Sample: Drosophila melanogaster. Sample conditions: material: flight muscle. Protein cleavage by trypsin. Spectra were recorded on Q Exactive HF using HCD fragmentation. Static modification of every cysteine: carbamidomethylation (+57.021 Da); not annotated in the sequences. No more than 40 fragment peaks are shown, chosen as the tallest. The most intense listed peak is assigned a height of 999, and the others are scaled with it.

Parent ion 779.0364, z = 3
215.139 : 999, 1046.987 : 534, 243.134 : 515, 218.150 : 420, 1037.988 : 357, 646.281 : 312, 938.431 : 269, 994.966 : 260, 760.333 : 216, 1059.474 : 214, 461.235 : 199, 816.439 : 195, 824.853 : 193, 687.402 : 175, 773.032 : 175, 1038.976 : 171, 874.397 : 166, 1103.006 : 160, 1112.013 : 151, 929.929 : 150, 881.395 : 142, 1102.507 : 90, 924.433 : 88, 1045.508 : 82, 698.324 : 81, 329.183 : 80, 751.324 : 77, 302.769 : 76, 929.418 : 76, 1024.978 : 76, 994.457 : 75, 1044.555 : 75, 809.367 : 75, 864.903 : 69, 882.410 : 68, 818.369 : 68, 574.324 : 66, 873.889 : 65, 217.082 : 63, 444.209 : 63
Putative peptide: LESELQTLHSDLDELLNEAK with a calcium ion in place of two protons (+37.947 Da) (unlocalised)
Match confidence: probable, 90%
Fragment assignments:
y2 218.150
y4 461.235
y5 574.324
y6 687.402
y7 816.439
y9 1044.555
y14++ 818.369
y15++ 882.410
y18++ 1046.987
y18+++ 698.324
b2 243.134
b11++ 646.281
b13++ 760.333
b14++ 824.853
b15++ 881.395
b17++ 994.966
b18++ 1059.474
y3-H2O 329.183
y4-NH3 444.209
y14-H2O++ 809.367
y15-NH3++ 873.889
y17-H2O++ 994.457
y18-H2O++ 1037.988
y19-H2O++ 1102.507
y19-NH3++ 1103.006
b13-H2O++ 751.324
b16-NH3++ 929.418
a2 215.139
p-H2O+++ 773.032
ES internal 217.082